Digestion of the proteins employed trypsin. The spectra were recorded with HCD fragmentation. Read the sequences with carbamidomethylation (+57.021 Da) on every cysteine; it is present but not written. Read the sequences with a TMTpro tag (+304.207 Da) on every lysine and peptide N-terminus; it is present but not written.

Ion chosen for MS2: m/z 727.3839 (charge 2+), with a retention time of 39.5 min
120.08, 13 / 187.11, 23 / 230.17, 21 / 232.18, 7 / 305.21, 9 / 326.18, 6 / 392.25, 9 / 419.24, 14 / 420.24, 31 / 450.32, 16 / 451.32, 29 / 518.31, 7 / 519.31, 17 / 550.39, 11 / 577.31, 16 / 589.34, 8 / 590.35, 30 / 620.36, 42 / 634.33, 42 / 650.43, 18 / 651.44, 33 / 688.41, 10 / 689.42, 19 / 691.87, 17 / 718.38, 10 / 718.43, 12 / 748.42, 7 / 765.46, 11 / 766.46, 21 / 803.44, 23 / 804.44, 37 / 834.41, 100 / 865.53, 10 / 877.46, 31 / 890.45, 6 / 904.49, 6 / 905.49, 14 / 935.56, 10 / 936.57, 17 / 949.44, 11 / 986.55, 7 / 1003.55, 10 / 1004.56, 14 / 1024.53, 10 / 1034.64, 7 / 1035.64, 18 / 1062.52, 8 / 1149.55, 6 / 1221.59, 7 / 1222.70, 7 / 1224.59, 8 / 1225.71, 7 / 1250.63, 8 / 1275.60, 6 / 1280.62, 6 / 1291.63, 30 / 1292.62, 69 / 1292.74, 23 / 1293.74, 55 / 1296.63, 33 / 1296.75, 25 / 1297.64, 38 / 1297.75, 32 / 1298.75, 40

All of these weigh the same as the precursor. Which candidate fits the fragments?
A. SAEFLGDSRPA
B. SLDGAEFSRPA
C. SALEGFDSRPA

SLDGAEFSRPA, listed as B. Matching b and y ions: 5 for A, 11 for B and 5 for C.

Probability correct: 99%
What each peak is:
- 834.41: y8
- 620.36: b3
- 634.33: b9²⁺
- 877.46: b6
- 187.11: y2
- 577.31: y5
- 120.08: Imm-F
- 949.44: y9
- 1024.53: b7
- 718.38: parent-H2O²⁺
- 392.25: b1
- 305.21: tag ion
- 1062.52: y10
- 1250.63: b9-NH3
- 748.42: b5
- 326.18: y3-NH3